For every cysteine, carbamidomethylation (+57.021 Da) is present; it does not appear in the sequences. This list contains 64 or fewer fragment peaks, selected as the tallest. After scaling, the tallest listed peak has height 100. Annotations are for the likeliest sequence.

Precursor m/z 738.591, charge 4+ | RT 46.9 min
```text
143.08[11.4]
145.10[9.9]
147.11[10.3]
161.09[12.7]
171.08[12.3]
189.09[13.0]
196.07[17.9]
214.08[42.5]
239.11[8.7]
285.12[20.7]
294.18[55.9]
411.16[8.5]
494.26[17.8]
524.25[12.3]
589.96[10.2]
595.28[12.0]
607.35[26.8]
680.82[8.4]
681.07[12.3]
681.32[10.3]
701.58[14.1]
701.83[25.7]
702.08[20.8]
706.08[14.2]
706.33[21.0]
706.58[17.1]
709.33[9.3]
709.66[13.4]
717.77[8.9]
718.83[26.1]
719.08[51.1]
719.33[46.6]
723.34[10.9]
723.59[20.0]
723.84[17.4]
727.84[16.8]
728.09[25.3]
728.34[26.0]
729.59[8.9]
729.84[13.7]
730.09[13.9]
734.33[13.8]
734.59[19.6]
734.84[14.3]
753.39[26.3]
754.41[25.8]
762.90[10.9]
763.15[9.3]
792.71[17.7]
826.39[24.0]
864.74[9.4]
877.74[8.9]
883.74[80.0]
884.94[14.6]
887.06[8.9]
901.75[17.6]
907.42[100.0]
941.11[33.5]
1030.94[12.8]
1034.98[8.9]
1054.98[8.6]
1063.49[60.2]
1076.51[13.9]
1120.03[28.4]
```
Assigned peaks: 147.11: y1 +K, 294.18: y2 +F, 494.26: y4 +AE, 607.35: y5 +I, 754.41: y6 +F, 753.39: y12²⁺, 589.96: y14³⁺ +FD, 1034.98: y17²⁺ +GED, 1063.49: y18²⁺ +G, 709.33: y18³⁺, 1120.03: y19²⁺ +L, 792.71: y20³⁺ +H, 826.39: y21³⁺ +T, 864.74: y22³⁺ +D, 883.74: y23³⁺ +G, 907.42: y24³⁺ +A, 680.82: y24⁴⁺, 941.11: y25³⁺ +T, 706.08: y25⁴⁺, 1030.94: b19²⁺, 1054.98: y18-NH3²⁺, 214.08: b2-H2O, 285.12: b3-H2O, 734.33: p-NH3⁴⁺, 239.11: int(TH), 411.16: int(GDTH), 681.07: y24⁴⁺ isotope, 681.32: y24⁴⁺ 2nd isotope, 706.33: y25⁴⁺ isotope, 706.58: y25⁴⁺ 2nd isotope, 709.66: y18³⁺ isotope, 734.59: p-NH3⁴⁺ isotope, 734.84: p-NH3⁴⁺ 2nd isotope
First choice: [Carbamyl]-STAGDTHLGGEDFDNRMVNHFIAEFK, 70%
Observed mass: 2950.335 Da

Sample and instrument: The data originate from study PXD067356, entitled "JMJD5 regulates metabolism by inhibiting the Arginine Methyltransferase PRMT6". Species listed for the study: Homo sapiens and Mus musculus. Sample details: genotype: JMJD5 wild type. Proteins were proteolysed with trypsin. Run on Orbitrap Fusion Lumos, fragmented with HCD.